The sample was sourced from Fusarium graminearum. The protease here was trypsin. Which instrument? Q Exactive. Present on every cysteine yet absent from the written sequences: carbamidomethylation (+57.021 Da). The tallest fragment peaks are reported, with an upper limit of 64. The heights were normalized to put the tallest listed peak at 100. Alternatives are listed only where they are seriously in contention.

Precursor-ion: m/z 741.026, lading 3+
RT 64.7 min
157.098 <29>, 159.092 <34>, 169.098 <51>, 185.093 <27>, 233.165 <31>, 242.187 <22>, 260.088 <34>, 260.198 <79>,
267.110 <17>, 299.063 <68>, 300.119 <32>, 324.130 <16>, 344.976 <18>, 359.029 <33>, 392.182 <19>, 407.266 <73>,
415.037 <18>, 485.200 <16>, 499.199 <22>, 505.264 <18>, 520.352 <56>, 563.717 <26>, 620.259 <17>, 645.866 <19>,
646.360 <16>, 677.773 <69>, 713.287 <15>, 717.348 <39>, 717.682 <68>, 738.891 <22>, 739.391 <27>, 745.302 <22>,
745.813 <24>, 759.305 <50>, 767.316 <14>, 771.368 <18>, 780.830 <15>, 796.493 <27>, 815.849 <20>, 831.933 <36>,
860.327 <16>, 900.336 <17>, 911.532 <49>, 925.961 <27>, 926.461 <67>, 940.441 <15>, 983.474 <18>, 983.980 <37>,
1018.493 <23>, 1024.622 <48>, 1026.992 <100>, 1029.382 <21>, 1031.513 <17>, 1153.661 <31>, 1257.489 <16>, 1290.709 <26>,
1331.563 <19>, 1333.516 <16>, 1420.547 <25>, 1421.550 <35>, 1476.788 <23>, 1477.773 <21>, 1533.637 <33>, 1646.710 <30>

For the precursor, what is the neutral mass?
2220.056 Da, which is the difference m/z − 1.00728 multiplied by 3.

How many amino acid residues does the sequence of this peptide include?
19 amino acid residues.

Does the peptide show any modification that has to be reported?
No, nothing to report.

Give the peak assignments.
ion	m/z
immonium W	159.09
b2+	169.10
y2-H2O+	242.19
internal SDG	260.09
y2+	260.20
internal PSD	300.12
internal GEH	324.13
internal IDY	392.18
y3+	407.27
internal IDYI	505.26
y4+	520.35
y10++	645.87
b13++	713.29
y18+++	717.35
y18+++ isotope	717.68
y12++	738.89
y12++ isotope	739.39
b7+	745.30
y6+	796.49
y13++	831.93
y7+	911.53
y15++	925.96
y16++	983.47
y16++ isotope	983.98
y17-NH3++	1018.49
y8+	1024.62
y17++	1026.99
y9+	1153.66
y10+	1290.71
y12+	1476.79

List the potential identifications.
1. APSDGMWGEHEIDYILFIK	0.99